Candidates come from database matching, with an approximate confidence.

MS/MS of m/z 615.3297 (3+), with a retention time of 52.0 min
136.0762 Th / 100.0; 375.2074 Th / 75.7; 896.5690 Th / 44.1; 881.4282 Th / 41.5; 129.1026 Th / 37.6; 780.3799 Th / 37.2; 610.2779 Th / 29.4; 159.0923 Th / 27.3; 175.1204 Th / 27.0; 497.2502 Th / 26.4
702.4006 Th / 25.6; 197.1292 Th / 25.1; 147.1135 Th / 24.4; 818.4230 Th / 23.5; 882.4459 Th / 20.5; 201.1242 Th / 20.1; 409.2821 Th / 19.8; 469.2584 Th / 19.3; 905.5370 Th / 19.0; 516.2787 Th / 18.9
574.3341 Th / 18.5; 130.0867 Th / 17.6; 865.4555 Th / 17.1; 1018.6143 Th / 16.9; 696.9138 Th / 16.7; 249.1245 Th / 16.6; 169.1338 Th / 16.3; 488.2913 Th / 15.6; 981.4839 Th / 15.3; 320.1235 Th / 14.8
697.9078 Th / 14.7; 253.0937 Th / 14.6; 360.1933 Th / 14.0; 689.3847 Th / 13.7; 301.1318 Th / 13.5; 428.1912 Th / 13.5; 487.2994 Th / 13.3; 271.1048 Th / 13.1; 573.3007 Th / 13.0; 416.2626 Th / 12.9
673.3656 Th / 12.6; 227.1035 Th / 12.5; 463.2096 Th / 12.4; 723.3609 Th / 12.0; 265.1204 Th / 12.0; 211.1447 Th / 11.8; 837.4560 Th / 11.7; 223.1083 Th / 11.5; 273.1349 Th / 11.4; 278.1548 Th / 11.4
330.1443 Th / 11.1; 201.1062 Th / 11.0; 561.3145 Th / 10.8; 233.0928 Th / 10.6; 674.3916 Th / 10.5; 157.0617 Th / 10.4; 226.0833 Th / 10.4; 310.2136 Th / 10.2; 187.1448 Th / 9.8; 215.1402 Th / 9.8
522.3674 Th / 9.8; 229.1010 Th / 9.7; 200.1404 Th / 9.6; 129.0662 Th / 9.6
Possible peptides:
#1 GGSSYPVYHPLVVIPMK [90%]
Modifications: none
Chemical formula: C87H134N20O22S
Calculated monoisotopic mass: 1842.9702 Da
Precursor error: -1.6 ppm
Explained intensity: 36%
Cleavages seen: 6 of 16
Neutral mass: 1842.967 Da
Order not fixed by the main ion series: G1-Y5, P6-H9, P10-V13
What each peak is: 129.10 is y(1)-H2O | 130.09 is y(1)-NH3 | 136.08 is Imm-Y | 147.11 is y(1) | 271.10 is b(4)-H2O | 278.15 is y(2) | 310.21 is int PLV | 360.19 is int YPV | 375.21 is y(3) | 409.28 is int PLVV | 488.29 is y(4) | 497.25 is int PVYH | 522.37 is int PLVVI | 696.91 is y(12)(2+) | 896.57 is y(8)

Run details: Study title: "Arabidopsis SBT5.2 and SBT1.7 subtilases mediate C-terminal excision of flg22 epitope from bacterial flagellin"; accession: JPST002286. Digestion was done with trypsin. Data were collected with HCD fragmentation on Q Exactive.